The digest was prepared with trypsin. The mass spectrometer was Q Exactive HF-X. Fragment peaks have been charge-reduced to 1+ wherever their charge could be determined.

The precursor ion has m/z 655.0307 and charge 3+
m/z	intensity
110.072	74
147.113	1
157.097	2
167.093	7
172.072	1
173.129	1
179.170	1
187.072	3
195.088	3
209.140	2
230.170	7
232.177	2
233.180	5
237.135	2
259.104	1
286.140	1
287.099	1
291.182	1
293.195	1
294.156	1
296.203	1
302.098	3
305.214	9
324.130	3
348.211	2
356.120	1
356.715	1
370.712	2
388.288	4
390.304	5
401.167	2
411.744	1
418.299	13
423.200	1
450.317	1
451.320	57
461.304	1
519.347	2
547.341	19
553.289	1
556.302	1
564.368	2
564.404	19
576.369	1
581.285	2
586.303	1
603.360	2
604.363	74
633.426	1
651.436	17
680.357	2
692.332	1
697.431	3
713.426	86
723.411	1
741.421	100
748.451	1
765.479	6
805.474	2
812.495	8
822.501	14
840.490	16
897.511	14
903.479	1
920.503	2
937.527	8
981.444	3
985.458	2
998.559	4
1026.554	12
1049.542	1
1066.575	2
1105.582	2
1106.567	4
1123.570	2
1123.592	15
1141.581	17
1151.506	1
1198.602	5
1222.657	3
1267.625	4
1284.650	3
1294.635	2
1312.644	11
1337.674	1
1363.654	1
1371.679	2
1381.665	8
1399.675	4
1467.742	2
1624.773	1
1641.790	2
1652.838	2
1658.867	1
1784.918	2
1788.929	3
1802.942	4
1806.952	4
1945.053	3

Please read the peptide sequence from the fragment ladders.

The 3+ precursor at m/z 655.0307 corresponds to a neutral mass of 1962.070 Da.

y ions: C-terminus first, starting mass water plus a proton (19.018):
y1 451.320: +432.302 = K(+304.21)
y2 564.404: +113.084 = L/I
y3 651.436: +87.032 = S
y4 765.479: +114.043 = N
y5 822.501: +57.022 = G
y6 937.527: +115.026 = D
y7 1066.575: +129.048 = E
y8 1123.592: +57.017 = G
y9 1222.657: +99.065 = V
Going from the last y ion to the whole peptide (MH+): 740.42 = an open gap

b series, N-terminal residue first, counted from a proton (1.007):
b1 418.299: +417.292 = L/I with the terminal +304.21
b2 547.341: +129.042 = E
b3 604.363: +57.022 = G
b4 741.421: +137.058 = H
b5 840.490: +99.069 = V
b6 897.511: +57.021 = G
b7 1026.554: +129.043 = E
b8 1141.581: +115.027 = D
b9 1198.602: +57.021 = G
b10 1312.644: +114.042 = N
b11 1399.675: +87.031 = S
From the last b ion to the whole peptide (MH+ - H2O): 545.39 = a gap, perhaps K(+304.21) + L/I

Spectrum assigned to [+304.2071]-LEGHVGEDGNSIK[+304.2071] (calc. 1962.067 Da). The mass differences alone cannot distinguish L from I.

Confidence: near certain
Assigned peaks:
| m/z | ion |
|---|---|
| 110.072 | imm H |
| 157.097 | internal-VG |
| 167.093 | internal-GH-CO |
| 172.072 | internal-GN |
| 187.072 | internal-EG |
| 195.088 | internal-GH |
| 209.140 | internal-HV-CO |
| 237.135 | internal-HV |
| 259.104 | internal-GNS |
| 286.140 | internal-VGE |
| 287.099 | internal-DGN |
| 294.156 | internal-GHV |
| 302.098 | internal-GED |
| 305.214 | cleaved tag |
| 324.130 | internal-EGH |
| 390.304 | a1 |
| 401.167 | internal-VGED |
| 411.744 | b5-H2O++ |
| 418.299 | b1 |
| 423.200 | internal-EGHV |
| 451.320 | y1 |
| 519.347 | a2 |
| 547.341 | b2 |
| 553.289 | y8-H2O++ |
| 564.404 | y2 |
| 576.369 | a3 |
| 604.363 | b3 |
| 633.426 | y3-H2O |
| 651.436 | y3 |
| 680.357 | y10++ |
| 713.426 | a4 |
| 723.411 | b4-H2O |
| 741.421 | b4 |
| 748.451 | y4-NH3 |
| 765.479 | y4 |
| 805.474 | y5-NH3 |
| 812.495 | a5 |
| 822.501 | y5 |
| 840.490 | b5 |
| 897.511 | b6 |
| 920.503 | y6-NH3 |
| 937.527 | y6 |
| 998.559 | a7 |
| 1026.554 | b7 |
| 1049.542 | y7-NH3 |
| 1066.575 | y7 |
| 1105.582 | y8-H2O |
| 1106.567 | y8-NH3 |
| 1123.570 | b8-H2O |
| 1123.592 | y8 |
| 1141.581 | b8 |
| 1198.602 | b9 |
| 1222.657 | y9 |
| 1284.650 | a10 |
| 1294.635 | b10-H2O |
| 1312.644 | b10 |
| 1371.679 | a11 |
| 1381.665 | b11-H2O |
| 1399.675 | b11 |